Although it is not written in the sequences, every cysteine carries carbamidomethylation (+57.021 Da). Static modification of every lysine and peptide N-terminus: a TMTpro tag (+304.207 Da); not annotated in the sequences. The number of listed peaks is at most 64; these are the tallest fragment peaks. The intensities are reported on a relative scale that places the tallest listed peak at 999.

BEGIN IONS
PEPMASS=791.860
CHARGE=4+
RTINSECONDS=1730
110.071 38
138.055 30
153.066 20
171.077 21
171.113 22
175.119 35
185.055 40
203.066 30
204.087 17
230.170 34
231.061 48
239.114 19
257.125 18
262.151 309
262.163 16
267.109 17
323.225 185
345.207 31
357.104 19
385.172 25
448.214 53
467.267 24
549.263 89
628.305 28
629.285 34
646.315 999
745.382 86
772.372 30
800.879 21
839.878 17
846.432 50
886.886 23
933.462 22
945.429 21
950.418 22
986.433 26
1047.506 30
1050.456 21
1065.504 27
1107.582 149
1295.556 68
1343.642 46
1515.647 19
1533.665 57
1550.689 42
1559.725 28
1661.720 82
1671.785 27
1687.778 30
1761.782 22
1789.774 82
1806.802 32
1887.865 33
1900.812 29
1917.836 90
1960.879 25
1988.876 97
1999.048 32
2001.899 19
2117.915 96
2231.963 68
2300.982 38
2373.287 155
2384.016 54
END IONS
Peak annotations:
imm(H)	110.071
y(1)	175.119
int DS-H2O	185.055
int DS	203.066
int TH	239.114
int QQ	257.125
y(2)	262.151
int PTAD	385.172
y(4)	448.214
y(5)	549.263
y(6)-H2O	628.305
y(6)-NH3	629.285
y(6)	646.315
y(7)	745.382
y(8)	846.432
b(14)-NH3++	886.886
y(9)	933.462
b(15)-H2O++	950.418
b(16)-NH3++	986.433
y(10)	1047.506
b(17)-H2O++	1050.456
b(10)	1295.556
b(12)-H2O	1515.647
b(12)	1533.665
b(13)	1661.720
a(14)	1761.782
b(14)	1789.774
b(15)-NH3	1900.812
b(15)	1917.836
a(16)	1960.879
b(16)	1988.876
b(17)	2117.915
b(18)	2231.963
b(19)-H2O	2300.982
Proposed peptides:
- DDSGAEDSVDTHQQQAENSTVPTADSR (almost certain, 99%)
Modifications: only the fixed ones
Share of listed intensity explained: 69%
Bond coverage: 15 of 26
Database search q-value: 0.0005
Source protein: Ring finger and SPRY domain containing 1 (Rspry1, A0A0G2K1G4)
Neutral mass: 3163.411 Da
Stretches of unproven order: D1-D10, T11-H12, A24-D25

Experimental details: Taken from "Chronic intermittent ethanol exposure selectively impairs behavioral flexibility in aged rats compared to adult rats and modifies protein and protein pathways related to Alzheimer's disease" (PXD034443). Organism(s): Rattus norvegicus. Protease: trypsin. Note that the instrument was Q Exactive HF.